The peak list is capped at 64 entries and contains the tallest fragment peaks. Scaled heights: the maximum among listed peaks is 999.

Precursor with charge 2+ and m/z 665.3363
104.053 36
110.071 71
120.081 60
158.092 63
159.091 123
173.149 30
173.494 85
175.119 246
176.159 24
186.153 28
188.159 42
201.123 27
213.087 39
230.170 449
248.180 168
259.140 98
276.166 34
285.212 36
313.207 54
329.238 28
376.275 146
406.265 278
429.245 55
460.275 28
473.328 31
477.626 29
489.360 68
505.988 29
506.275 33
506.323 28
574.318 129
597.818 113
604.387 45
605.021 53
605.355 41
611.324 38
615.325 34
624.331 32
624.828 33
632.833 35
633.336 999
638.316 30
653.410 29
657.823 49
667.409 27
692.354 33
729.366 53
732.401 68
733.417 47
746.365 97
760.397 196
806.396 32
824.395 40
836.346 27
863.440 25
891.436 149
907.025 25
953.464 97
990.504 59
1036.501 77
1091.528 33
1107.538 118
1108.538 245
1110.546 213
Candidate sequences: {"(tmt)-M(ox)FNWMVTR": "firm, 99%"}
PTMs: a TMT 6/10/11-plex tag on the N-terminus and oxidation on M1
Mass error: +0.6 ppm
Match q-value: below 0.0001
Assigned peaks: 175.119 = y1 | 276.166 = y2 | 506.275 = y4 | 692.354 = y5 | 806.396 = y6 | 953.464 = y7 | 638.316 = b3 | 824.395 = b4 | 158.092 = y1-NH3 | 259.140 = y2-NH3 | 460.275 = b2-CH4SO | 574.318 = b3-CH4SO | 760.397 = b4-CH4SO | 891.436 = b5-CH4SO | 990.504 = b6-CH4SO | 1036.501 = b6-H2O | 633.336 = parent-CH4SO²⁺ | 104.053 = immonium M | 120.081 = immonium F | 159.091 = immonium W | 230.170 = cleaved tag

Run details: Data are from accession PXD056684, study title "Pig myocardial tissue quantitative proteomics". The analysed material came from Sus scrofa domesticus. Digested with trypsin. Spectra were acquired by HCD fragmentation; the instrument was Orbitrap Fusion.